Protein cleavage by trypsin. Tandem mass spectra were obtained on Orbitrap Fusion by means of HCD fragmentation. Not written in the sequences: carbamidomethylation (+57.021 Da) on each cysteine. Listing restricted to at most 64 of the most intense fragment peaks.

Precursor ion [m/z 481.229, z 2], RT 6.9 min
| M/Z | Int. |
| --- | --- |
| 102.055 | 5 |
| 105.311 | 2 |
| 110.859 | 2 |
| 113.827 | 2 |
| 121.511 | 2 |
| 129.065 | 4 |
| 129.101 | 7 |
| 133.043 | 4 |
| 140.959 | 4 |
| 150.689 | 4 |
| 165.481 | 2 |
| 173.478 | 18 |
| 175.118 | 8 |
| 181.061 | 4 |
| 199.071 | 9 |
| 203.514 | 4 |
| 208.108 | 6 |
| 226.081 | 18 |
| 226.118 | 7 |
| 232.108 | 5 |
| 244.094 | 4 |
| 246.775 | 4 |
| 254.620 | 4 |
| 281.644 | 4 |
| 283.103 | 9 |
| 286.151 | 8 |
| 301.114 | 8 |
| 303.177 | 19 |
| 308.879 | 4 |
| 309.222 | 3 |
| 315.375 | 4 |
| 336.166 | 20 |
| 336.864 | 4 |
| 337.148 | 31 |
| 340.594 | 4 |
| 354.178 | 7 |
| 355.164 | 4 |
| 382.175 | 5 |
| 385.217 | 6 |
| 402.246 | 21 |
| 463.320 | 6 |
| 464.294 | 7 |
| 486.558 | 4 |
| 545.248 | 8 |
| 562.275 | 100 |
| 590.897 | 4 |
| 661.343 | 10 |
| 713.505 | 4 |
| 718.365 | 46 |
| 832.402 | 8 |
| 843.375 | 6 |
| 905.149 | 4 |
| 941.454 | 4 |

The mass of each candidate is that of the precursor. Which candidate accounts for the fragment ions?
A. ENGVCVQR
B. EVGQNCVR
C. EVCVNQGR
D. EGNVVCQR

Option A, ENGVCVQR. The b and y ion matches total 10 for A, 2 for B, 2 for C and 7 for D.

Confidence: 0.99
Peak identities: 562.275 is y4, 718.365 is y6, 402.246 is y3, 303.177 is y2, 226.081 is b2-H2O, 661.343 is y5, 283.103 is b3-H2O, 286.151 is y2-NH3, 301.114 is b3, 175.118 is y1, 832.402 is y7, 545.248 is y4-NH3, 385.217 is y3-NH3, 382.175 is b4-H2O, 102.055 is a1, 244.094 is b2, 281.644 is y4^2, 133.043 is immonium C(cam)